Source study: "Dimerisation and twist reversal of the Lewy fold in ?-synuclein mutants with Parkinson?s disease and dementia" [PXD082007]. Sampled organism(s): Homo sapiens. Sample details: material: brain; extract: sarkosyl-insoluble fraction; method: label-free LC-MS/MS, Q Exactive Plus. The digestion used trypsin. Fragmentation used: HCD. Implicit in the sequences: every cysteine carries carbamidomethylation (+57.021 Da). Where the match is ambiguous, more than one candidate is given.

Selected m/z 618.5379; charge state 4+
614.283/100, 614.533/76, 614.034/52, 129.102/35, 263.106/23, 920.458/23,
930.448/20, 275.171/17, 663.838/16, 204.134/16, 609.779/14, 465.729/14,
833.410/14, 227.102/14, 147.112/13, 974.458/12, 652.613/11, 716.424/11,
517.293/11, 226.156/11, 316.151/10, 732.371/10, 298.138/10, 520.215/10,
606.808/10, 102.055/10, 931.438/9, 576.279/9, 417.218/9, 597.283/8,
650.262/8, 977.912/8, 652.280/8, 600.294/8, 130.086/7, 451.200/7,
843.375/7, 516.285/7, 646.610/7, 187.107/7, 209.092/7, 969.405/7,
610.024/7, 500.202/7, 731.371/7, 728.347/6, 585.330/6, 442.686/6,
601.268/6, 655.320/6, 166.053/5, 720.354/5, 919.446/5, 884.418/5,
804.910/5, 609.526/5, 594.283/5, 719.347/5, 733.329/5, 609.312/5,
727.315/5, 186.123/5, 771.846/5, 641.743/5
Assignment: QERKDEDDENGPKPNSDLEAGK, probability 0.99
Modifications: none | Formula: C99H159N31O43 | Precursor mass error: +0.7 ppm | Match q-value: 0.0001 | Taxon: Homo sapiens | Observed mass: 2470.122 Da
Fragment matches:
614.283/100 "p-NH3(4+)", 614.533/76 "p-NH3(4+) 13C", 614.034/52 "p-H2O(4+)", 129.102/35 "y1-H2O", 263.106/23 "?", 920.458/23 "?",
930.448/20 "y9", 275.171/17 "y3", 663.838/16 "y13(2+)", 204.134/16 "y2", 609.779/14 "?", 465.729/14 "y9(2+)",
833.410/14 "y8", 227.102/14 "?", 147.112/13 "y1", 974.458/12 "?", 652.613/11 "b17(3+) 13C", 716.424/11 "?",
517.293/11 "y5", 226.156/11 "int(PK)", 316.151/10 "int(SDL)", 732.371/10 "?", 298.138/10 "int(SDL-H2O)", 520.215/10 "?",
606.808/10 "y12(2+)", 102.055/10 "immonium E", 931.438/9 "?", 576.279/9 "?", 417.218/9 "?", 597.283/8 "?",
650.262/8 "b11-NH3(2+)", 977.912/8 "b17(2+)", 652.280/8 "b17(3+)", 600.294/8 "?", 130.086/7 "y1-NH3", 451.200/7 "b7(2+)",
843.375/7 "y16(2+)", 516.285/7 "?", 646.610/7 "?", 187.107/7 "y2-NH3", 209.092/7 "?", 969.405/7 "b17-NH3(2+)",
610.024/7 "?", 500.202/7 "b8-NH3(2+)", 731.371/7 "?", 728.347/6 "y14(2+)", 585.330/6 "?", 442.686/6 "b7-NH3(2+)",
601.268/6 "?", 655.320/6 "y13-NH3(2+)", 166.053/5 "?", 720.354/5 "?", 919.446/5 "?", 884.418/5 "?",
804.910/5 "?", 609.526/5 "?", 594.283/5 "?", 719.347/5 "y7", 733.329/5 "?", 609.312/5 "?",
727.315/5 "?", 186.123/5 "y2-H2O", 771.846/5 "?", 641.743/5 "?"